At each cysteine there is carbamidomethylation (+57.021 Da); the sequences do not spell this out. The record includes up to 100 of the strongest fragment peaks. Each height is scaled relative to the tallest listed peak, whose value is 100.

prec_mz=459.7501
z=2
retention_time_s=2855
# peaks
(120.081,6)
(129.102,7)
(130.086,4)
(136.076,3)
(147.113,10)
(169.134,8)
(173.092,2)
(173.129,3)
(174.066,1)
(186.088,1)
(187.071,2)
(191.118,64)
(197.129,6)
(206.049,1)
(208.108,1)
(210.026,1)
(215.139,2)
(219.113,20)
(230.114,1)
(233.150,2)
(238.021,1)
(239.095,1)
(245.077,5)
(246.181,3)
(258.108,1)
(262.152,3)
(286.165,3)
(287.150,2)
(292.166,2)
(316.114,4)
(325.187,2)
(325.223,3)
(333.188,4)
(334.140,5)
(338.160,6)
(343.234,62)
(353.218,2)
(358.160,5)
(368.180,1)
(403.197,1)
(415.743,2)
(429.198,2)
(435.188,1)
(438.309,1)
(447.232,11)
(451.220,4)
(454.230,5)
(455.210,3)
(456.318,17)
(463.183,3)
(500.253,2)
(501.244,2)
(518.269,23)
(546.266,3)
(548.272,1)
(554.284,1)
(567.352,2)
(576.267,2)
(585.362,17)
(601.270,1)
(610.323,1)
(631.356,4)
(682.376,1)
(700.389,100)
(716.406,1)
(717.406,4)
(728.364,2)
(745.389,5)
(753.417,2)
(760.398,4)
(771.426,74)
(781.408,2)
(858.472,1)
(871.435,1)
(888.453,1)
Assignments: y6 700.39 | y7 771.43 | a2 191.12 | y3 343.23 | b2 219.11 | y4 456.32 | y5 585.36 | y1 147.11 | int PV-CO 169.13 | y1-H2O 129.10 | int PV 197.13 | imm(F) 120.08 | b3 334.14 | int DEL 358.16 | int DE 245.08 | int ADE 316.11 | y1-NH3 130.09 | y2 246.18 | b4 463.18 | y3-H2O 325.22 | int ADEL 429.20 | y5-H2O 567.35 | b5 576.27 | int AD 187.07 | y7-H2O 753.42 | a5 548.27 | a4 435.19 | y4-H2O 438.31 | y6-H2O 682.38
Proposed peptides:
- FADELPVK [99%]
Mods: none | Chemical formula: C43H67N9O13 | Theoretical neutral mass: 917.4858 Da | Precursor mass error: -0.2 ppm | Backbone bonds with an ion: 7 of 7 | Organism: Dehalococcoides mccartyi | Order not shown by the fragments: none

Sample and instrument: Biological source: Dehalococcoides mccartyi CBDB1. The study examines how the proteome and the lysine acetylome of the organohalide-respiring bacterium Dehalococcoides mccartyi strain CBDB1 change across growth phases when it grows on 1,2,3-trichlorobenzene. Triplicate cultures were harvested in exponential and stationary phase. A second experiment also covered the inoculum and a control culture without electron acceptor, alongside transcript quantification of reductive dehalogenase genes. Recorded for this sample: strain: CBDB1; material: cells; medium: carbonate-buffered synthetic medium with acetate, hydrogen and 1,2,3-trichlorobenzene. Proteins were cut into peptides with trypsin.